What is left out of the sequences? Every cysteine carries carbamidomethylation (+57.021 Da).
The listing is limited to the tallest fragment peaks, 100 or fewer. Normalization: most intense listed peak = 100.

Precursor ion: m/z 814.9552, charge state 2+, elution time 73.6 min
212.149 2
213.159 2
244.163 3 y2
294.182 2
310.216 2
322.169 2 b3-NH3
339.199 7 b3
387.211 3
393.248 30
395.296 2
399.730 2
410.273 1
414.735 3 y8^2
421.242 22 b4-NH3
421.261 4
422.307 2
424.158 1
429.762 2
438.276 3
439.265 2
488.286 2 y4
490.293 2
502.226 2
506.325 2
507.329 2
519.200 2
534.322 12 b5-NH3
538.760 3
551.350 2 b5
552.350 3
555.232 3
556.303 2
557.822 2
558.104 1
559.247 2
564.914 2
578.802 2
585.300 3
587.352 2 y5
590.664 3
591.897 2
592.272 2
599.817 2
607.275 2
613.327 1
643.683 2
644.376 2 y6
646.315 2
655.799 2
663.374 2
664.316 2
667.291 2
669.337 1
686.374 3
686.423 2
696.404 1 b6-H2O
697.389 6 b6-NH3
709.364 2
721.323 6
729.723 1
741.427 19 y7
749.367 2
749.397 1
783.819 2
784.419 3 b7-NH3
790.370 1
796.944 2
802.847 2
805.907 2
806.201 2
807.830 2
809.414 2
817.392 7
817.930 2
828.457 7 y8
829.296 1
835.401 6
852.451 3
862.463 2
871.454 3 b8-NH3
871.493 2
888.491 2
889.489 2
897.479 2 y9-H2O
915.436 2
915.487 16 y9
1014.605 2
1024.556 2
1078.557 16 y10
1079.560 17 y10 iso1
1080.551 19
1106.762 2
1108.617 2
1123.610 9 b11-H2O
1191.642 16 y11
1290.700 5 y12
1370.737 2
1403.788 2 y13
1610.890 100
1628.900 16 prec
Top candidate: QPLVIYSSPGVMLPK
How sure: 0.99
Alternatives: nothing close
Mods: none
Molecular formula: C76H125N17O20S
Monoisotopic mass: 1627.9008 Da
Error: -3.0 ppm
Backbone bonds with an ion: 11 of 14
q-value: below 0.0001
Source protein: Carnitine O-acetyltransferase (CRAT, Q08DN5)
Location: 112-126
Measured neutral mass: 1627.896 Da

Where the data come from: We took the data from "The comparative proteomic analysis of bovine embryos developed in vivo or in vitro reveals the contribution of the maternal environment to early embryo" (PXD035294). The sample material stems from Bos taurus. The study compares the proteome of bovine embryos developed in vivo (recovered from superovulated, inseminated donors) with embryos produced in vitro, to assess the maternal contribution to early development. Pools of 4 grade-1 embryos at five stages (4-6 cell, 8-12 cell, morula, compact morula, blastocyst) were analysed by label-free quantitative nanoLC-MS/MS, with 3-4 pools per origin and stage. Sample conditions: material: pool of 4 embryos; time: 4-6 cell stage. Proteins were proteolysed with trypsin. Run on timsTOF.